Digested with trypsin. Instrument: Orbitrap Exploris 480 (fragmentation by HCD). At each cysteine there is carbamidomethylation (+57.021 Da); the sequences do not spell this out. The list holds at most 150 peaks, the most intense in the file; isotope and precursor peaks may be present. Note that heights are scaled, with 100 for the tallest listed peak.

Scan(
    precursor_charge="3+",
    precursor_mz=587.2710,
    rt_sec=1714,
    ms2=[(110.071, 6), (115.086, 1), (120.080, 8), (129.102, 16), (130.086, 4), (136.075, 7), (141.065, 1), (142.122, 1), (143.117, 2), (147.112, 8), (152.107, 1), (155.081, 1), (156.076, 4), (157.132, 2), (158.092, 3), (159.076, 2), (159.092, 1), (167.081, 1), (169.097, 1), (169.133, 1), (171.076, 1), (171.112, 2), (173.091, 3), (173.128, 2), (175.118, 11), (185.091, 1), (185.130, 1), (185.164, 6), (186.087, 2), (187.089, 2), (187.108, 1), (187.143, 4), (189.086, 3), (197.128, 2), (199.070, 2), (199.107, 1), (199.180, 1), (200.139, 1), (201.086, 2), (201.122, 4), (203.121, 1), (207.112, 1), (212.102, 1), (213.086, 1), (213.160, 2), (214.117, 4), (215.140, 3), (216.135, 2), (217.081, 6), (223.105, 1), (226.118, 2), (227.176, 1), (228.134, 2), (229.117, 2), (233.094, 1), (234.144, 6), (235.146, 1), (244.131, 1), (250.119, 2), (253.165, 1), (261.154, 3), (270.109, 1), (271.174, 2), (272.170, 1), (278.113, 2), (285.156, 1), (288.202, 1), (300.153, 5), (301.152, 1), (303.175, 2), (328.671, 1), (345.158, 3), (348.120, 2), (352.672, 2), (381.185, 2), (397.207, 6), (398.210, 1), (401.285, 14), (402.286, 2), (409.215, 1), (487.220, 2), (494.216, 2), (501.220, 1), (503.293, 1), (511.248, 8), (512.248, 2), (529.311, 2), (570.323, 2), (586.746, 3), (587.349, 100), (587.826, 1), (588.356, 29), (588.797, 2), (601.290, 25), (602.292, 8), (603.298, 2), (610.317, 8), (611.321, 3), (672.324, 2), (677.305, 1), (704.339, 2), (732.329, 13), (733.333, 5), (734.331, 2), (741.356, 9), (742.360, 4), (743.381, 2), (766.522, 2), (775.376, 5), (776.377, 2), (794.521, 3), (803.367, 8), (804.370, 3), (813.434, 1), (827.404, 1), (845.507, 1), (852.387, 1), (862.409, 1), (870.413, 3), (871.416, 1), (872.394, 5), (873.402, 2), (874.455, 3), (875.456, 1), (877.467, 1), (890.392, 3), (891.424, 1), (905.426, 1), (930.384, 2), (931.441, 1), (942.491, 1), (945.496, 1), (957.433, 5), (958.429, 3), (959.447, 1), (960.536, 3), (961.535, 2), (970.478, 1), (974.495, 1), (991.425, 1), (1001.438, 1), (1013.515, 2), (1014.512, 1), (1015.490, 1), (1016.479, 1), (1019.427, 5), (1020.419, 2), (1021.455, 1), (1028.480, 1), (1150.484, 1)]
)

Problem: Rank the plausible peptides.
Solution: IRDTDMASEMVNYSK (very high)

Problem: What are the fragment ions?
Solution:
- y1, 147.112
- y2, 234.144
- y3, 397.207
- y3++, 199.107
- y4, 511.248
- y5, 610.317
- y6, 741.356
- y8, 957.433
- b5, 601.290
- b5++, 301.152
- b6, 732.329
- b7, 803.367
- b8, 890.392
- b9, 1019.427
- b10, 1150.484
- y1-H2O, 129.102
- y1-NH3, 130.086
- y2-H2O, 216.135
- y4-NH3, 494.216
- y7-H2O, 852.387
- b2-NH3, 253.165
- b8-H2O, 872.394
- b9-H2O, 1001.438
- b9-H2O++, 501.220
- a6, 704.339
- a7, 775.376
- a8, 862.409
- MVN internal, 345.158
- TDM internal, 348.120
- imm Y, 136.075
- y2 M+1, 235.146
- y3 M+1, 398.210
- y4 M+1, 512.248
- b5 M+1, 602.292
- b5 M+2, 603.298
- y5 M+1, 611.321
- b6 M+1, 733.333
- b6 M+2, 734.331
- y6 M+1, 742.360
- a7 M+1, 776.377
- b7 M+1, 804.370
- b8-H2O M+1, 873.402
- y8 M+1, 958.429

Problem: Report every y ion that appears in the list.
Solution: y1, y2, y3, y4, y5, y6 and y8.

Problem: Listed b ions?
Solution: b5, b6, b7, b8, b9 and b10.

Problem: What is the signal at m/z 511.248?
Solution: The ion observed at m/z 511.248 is y4. It represents the last 4 residues (NYSK), charge 1+.